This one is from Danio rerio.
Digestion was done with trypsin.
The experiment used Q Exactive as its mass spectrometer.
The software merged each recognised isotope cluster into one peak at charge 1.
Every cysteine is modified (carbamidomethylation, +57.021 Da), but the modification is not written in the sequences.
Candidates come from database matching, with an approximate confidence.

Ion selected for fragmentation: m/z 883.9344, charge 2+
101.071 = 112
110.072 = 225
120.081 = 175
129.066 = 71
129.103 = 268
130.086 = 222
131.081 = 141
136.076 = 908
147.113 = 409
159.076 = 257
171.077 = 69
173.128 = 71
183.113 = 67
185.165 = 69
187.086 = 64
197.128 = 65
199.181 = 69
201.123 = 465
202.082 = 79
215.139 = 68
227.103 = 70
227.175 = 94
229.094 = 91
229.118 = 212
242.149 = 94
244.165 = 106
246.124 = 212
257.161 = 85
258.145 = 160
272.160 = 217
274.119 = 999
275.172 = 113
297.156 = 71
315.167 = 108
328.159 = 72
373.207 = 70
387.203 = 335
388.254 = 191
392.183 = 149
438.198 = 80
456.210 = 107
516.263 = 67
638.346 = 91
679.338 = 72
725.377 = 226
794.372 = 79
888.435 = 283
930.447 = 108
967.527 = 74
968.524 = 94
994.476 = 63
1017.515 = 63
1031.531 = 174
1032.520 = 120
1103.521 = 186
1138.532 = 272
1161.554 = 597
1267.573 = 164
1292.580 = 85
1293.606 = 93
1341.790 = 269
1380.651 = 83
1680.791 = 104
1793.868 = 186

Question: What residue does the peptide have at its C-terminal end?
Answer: Lysine, written K.

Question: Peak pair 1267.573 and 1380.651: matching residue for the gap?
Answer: The two peaks differ by 113.078; this matches leucine or isoleucine (L/I), residue mass 113.084.

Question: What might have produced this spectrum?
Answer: SWILEGSTVDNM[Oxidation]TAVK (very strong, 99%)

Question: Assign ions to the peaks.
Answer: y_1-H2O = 129.103, y_1-NH3 = 130.086, y_1 = 147.113, a_2 = 246.124, internal TAV = 272.160, b_2 = 274.119, b_3 = 387.203, y_6 = 679.338, y_7 = 794.372, y_9 = 994.476, y_10-CH4SO = 1017.515, y_11 = 1138.532, y_12 = 1267.573, y_13 = 1380.651

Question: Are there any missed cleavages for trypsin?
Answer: It has none.

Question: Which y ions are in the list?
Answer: y1, y6, y7, y9, y11, y12 and y13.

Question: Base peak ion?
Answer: m/z 274.119 represents b_2, namely the first 2 residues (SW), charge 1+.

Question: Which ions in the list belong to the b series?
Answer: b2 and b3.